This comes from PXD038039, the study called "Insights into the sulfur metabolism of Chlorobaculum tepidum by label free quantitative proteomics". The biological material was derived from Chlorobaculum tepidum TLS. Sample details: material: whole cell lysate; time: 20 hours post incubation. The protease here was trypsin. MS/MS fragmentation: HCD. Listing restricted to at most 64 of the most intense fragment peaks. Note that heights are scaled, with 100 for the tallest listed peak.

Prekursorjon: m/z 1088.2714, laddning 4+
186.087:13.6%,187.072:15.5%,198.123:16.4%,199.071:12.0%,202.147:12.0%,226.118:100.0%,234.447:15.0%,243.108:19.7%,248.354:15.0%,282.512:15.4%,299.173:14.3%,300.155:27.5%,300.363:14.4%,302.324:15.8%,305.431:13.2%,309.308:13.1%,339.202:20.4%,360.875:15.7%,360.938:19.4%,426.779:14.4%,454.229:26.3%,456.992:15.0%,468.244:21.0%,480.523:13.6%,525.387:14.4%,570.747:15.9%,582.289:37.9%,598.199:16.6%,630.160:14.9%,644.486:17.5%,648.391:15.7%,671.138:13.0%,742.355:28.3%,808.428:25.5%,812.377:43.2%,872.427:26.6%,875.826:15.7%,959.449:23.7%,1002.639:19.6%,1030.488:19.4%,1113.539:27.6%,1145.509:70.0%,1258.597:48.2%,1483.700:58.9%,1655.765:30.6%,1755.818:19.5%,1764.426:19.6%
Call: DALESELAGNIPDEFTHFHQIAFNAVPQIDAFTENGYTK
Confidence in the match: probable, 90%
Other possibilities: none
PTMs: none
Monoisotopic mass: 4349.0553 Da
Precursor error: +0.3 ppm
Share of listed intensity explained: 44%
Cleavages seen: 11 of 38
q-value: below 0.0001
From protein: Aspartate-semialdehyde dehydrogenase (asd, Q8KB62)
Position in protein: 174-212
Taxon: Chlorobaculum tepidum
Observed mass: 4349.056 Da
Order not shown by the fragments: D1-A2, E4-I11, P12-V26, P27-Q28, T33-E34, G36-K39
Marked peaks: b2 187.072, internal AGN 243.108, b3 300.155, internal PQI 339.202, internal PQID 454.229, y4 468.244, y5 582.289, y13++ 742.355, y7 812.377, y8 959.449, y9 1030.488, b11 1113.539, y10 1145.509, y11 1258.597, y13 1483.700